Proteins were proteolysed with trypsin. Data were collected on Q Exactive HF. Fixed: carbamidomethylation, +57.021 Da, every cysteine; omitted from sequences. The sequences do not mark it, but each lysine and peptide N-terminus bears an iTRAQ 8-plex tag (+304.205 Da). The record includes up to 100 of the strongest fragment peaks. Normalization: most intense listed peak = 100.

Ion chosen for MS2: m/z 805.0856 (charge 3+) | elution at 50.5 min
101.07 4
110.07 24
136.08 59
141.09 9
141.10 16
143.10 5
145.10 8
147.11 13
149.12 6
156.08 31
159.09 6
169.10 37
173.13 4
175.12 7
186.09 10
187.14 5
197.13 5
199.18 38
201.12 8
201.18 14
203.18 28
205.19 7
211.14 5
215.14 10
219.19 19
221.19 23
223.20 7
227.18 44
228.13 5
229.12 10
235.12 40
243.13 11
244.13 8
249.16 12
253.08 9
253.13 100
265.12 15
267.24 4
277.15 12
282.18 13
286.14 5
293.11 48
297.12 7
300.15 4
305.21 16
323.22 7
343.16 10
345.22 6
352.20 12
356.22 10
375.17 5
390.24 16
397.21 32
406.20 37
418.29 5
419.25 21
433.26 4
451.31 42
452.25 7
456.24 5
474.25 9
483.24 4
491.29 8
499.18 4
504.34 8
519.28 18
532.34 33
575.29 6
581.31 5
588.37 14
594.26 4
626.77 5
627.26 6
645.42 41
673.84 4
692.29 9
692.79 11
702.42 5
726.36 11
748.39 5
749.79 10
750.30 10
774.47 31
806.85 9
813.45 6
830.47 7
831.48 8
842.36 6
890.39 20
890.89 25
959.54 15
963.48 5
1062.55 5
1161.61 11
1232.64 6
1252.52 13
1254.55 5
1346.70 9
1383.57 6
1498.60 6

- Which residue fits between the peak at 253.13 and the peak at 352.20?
  A difference of 99.07 is observed; it matches valine (V), residue mass 99.07.

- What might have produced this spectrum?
  NLIEGQSDAGGLDIGSVMVPH (99%)

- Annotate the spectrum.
  253.13 is y2; 645.42 is b3; 235.12 is y2-H2O; 532.34 is b2; 774.47 is b4; 156.08 is y1; 110.07 is Imm-H; 419.25 is b1; 959.54 is b6; 352.20 is y3; 1161.61 is b8; 726.36 is y7; 186.09 is int(AGG); 343.16 is int(GGLD); 356.22 is int(LIE); 1346.70 is b11; 831.48 is b5; 504.34 is a2; 244.13 is int(GSV); 1232.64 is b9; 375.17 is int(GSVM); 228.13 is int(GGL); 286.14 is int(GLD); 101.07 is Imm-Q; 483.24 is y4; 300.15 is int(IEG)

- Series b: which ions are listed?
  b1, b2, b3, b4, b5, b6, b8, b9 and b11.

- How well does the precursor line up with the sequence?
  Expected m/z 805.0827; deviation +3.6 ppm.

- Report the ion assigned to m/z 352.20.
  That peak, m/z 352.20, is y3: the last 3 residues (VPH), charge 1+.